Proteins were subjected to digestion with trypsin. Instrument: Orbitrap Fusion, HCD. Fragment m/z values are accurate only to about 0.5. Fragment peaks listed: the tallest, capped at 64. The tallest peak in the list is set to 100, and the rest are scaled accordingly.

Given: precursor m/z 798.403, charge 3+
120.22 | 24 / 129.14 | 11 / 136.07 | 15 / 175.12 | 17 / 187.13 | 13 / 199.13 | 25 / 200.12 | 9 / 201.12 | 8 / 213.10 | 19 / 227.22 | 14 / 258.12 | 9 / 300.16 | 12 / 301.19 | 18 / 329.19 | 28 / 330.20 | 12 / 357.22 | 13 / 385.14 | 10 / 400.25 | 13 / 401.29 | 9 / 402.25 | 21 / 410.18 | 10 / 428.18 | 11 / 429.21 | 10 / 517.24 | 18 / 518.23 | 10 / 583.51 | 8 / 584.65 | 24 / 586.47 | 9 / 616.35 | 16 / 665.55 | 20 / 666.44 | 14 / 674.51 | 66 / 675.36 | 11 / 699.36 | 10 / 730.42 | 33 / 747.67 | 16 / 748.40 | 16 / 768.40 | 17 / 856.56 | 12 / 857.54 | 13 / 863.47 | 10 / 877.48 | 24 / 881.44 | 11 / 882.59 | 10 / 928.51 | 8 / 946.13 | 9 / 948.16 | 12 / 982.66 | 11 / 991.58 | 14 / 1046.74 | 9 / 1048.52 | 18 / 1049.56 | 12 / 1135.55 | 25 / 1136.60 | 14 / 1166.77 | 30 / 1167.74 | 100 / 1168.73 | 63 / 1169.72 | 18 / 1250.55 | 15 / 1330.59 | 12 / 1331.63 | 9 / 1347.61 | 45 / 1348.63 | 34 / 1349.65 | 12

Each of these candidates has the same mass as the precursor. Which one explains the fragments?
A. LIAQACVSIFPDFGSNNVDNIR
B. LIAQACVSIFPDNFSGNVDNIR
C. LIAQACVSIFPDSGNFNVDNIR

(C)

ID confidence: 99%
Fragment annotation: 120.22 is Imm-F; 175.12 is y1; 199.13 is a2; 227.22 is b2; 402.25 is y3; 517.24 is y4; 616.35 is y5; 674.51 is y12++; 699.36 is b7; 730.42 is y6; 768.40 is b8-H2O; 877.48 is y7; 881.44 is b9-H2O; 991.58 is y8; 1048.52 is y9; 1049.56 is y9 M+1; 1135.55 is y10; 1136.60 is y10 M+1; 1250.55 is y11; 1330.59 is y12-NH3; 1331.63 is y12-NH3 M+1; 1347.61 is y12; 1348.63 is y12 M+1